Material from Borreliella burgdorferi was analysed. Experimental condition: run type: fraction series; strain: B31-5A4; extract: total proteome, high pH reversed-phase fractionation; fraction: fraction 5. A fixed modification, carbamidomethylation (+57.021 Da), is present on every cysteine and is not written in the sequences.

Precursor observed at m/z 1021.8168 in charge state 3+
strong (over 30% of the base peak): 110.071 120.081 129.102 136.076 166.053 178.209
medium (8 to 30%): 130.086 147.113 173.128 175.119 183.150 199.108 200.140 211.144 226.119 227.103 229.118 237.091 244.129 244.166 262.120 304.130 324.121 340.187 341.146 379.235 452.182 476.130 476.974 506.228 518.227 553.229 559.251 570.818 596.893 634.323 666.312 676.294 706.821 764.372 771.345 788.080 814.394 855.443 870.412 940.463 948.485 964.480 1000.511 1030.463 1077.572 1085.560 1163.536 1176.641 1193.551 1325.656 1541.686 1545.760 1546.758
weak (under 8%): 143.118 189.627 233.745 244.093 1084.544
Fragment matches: none
Putative peptide: not identified